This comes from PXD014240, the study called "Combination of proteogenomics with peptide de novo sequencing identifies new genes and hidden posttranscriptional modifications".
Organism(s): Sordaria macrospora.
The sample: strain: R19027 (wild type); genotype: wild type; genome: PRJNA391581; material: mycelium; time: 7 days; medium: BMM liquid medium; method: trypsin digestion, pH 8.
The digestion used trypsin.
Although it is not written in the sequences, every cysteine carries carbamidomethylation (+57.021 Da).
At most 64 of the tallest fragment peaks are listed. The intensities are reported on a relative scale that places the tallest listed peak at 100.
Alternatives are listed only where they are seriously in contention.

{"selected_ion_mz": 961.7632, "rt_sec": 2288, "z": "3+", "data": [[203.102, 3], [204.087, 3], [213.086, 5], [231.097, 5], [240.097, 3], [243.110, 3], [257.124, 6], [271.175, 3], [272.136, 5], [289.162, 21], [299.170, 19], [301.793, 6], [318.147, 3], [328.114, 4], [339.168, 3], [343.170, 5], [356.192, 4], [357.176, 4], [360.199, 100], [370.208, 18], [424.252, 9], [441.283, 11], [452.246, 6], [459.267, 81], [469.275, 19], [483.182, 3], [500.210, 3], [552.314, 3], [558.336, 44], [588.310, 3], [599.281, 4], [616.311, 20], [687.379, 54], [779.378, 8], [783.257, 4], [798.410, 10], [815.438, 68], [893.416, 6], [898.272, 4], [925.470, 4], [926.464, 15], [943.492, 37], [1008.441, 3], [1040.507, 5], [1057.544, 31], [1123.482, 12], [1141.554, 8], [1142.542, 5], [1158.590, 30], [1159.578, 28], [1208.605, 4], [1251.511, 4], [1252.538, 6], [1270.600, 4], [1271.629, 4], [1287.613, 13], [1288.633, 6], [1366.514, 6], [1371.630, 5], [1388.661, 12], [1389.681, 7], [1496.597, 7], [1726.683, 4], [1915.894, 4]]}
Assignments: 289.162 y2 +NR; 360.199 y3 +A; 459.267 y4 +V; 558.336 y5 +V; 687.379 y6 +E; 815.438 y7 +Q; 943.492 y8 +Q; 1057.544 y9 +N; 1158.590 y10 +T; 1287.613 y11 +E; 1388.661 y12 +T; 299.170 b3 +LGQ; 370.208 b4 +A; 469.275 b5 +V; 616.311 b6 +M(+15.99); 779.378 b7 +Y; 893.416 b8 +N; 1008.441 b9 +D; 1123.482 b10 +D; 272.136 y2-NH3; 343.170 y3-NH3; 798.410 y7-NH3; 926.464 y8-NH3; 1040.507 y9-NH3; 1141.554 y10-NH3; 1270.600 y11-NH3; 1371.630 y12-NH3; 452.246 b5-NH3; 552.314 b6-CH4SO; 599.281 b6-NH3; 271.175 a3; 441.283 a5; 203.102 int. ET-CO; 213.086 int. ET-H2O; 231.097 int. ET; 243.110 int. NQ; 257.124 int. QQ; 318.147 int. AVM(+15.99); 339.168 int. QEV-H2O; 356.192 int. GQAV; 357.176 int. QEV; 500.210 int. NQQE
Best candidate: LGQAVM(+15.99)YNDDQDETETNQQEVVANR (0.99)
Modified residues: oxidation on M6
Theoretical neutral mass: 2882.2625 Da
Error: +1.8 ppm
Bond coverage: 19 of 24
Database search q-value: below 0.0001
Protein match: Nuclear pore complex protein Nup85 (SMACR_12117, A0A8S8ZW41)
Residues: 59-83
Order not shown by the fragments: L1-Q3, Q11-E13, N24-R25